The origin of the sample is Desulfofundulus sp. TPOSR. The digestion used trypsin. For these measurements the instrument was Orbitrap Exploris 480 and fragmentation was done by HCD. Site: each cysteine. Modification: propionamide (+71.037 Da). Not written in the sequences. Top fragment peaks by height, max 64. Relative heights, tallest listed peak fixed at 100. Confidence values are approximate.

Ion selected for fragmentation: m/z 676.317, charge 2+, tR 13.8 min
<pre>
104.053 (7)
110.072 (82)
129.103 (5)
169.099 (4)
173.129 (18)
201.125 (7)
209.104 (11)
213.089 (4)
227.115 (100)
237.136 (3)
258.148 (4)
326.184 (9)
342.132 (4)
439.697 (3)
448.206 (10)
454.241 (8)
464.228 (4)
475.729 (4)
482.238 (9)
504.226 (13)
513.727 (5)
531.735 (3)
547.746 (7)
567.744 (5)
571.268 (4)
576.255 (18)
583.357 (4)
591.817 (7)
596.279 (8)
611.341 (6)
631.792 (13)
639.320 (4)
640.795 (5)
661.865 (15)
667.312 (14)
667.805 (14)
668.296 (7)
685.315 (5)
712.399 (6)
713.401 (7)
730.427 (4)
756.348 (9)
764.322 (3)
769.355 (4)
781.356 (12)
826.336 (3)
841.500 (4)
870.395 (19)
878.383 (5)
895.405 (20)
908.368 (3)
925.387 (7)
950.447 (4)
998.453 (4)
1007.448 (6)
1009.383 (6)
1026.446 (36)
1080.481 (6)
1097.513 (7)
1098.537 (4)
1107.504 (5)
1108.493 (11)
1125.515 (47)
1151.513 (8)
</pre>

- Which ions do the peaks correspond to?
  imm(M) = 104.053; imm(H) = 110.072; a2 = 173.129; b2 = 201.125; y2-H2O = 209.104; y2 = 227.115; int(VH) = 237.136; b3 = 258.148; y3 = 326.184; b9-NH3++ = 439.697; b9++ = 448.206; a5 = 454.241; b5-H2O = 464.228; b5 = 482.238; y9++ = 504.226; b10++ = 513.727; y10++ = 547.746; y11-NH3++ = 567.744; y5 = 571.268; y11++ = 576.255; b6 = 596.279; b12++ = 631.792; a7 = 639.320; b7 = 667.312; parent-NH3++ = 667.805; y6 = 685.315; y7 = 756.348; b8 = 781.356; y8 = 870.395; b9-NH3 = 878.383; b9 = 895.405; a10 = 998.453; y9 = 1007.448; b10 = 1026.446; a11 = 1097.513; b11-H2O = 1107.504; b11-NH3 = 1108.493; b11 = 1125.515; y11 = 1151.513

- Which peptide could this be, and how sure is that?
  SLGSHNANNMVHA (high)

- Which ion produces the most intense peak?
  That peak, m/z 227.115, is y2: the last 2 residues (HA), charge 1+.

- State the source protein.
  Small ribosomal subunit protein uS5 (rpsE, A0A1M6G9G6, Desulfofundulus thermosubterraneus), residues 127 to 139.